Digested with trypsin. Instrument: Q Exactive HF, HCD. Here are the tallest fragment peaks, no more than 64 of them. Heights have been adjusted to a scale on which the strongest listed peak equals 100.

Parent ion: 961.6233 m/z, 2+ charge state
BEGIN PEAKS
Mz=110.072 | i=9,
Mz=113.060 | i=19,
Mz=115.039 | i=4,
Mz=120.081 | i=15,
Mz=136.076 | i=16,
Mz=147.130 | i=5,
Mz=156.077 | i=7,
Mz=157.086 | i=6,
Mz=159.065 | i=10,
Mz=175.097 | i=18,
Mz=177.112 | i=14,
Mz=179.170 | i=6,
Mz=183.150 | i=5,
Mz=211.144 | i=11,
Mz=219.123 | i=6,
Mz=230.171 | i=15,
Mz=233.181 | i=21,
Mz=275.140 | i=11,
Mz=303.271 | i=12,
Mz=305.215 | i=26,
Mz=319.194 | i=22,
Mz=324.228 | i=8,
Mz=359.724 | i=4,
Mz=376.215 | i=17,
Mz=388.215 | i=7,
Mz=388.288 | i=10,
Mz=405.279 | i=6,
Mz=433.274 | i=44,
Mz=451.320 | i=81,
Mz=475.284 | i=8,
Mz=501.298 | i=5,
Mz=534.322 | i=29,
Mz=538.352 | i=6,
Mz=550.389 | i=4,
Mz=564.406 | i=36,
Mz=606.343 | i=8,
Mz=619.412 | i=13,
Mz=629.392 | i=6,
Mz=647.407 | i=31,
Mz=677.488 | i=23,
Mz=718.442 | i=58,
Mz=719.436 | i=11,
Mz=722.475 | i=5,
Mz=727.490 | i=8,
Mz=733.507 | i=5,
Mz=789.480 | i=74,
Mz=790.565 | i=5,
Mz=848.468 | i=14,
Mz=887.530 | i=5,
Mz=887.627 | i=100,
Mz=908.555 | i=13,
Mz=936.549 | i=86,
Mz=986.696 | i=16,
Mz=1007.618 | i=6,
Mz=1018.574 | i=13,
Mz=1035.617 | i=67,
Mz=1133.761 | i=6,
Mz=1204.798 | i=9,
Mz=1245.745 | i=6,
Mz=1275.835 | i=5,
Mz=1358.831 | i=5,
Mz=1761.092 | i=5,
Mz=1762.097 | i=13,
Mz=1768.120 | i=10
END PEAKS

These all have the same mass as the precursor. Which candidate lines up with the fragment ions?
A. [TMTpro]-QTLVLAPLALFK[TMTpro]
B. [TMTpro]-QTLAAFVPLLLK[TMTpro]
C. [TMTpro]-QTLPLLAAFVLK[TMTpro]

Option B, [TMTpro]-QTLAAFVPLLLK[TMTpro]. Matched ions (b and y): 5 for A, 18 for B and 7 for C.

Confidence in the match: 0.99
Peaks accounted for: imm F at 120.081, internal PL-CO at 183.150, internal PL at 211.144, intact tag at 305.215, internal PLL at 324.228, a1 at 405.279, b1 at 433.274, y1 at 451.320, b2 at 534.322, y2 at 564.406, a3 at 619.412, b3-H2O at 629.392, b3 at 647.407, y3 at 677.488, b4 at 718.442, b5 at 789.480, y4 at 790.565, y5 at 887.627, a6 at 908.555, b6 at 936.549, y6 at 986.696, a7 at 1007.618, b7 at 1035.617, y7 at 1133.761, y8 at 1204.798, b9 at 1245.745, y9 at 1275.835, b10 at 1358.831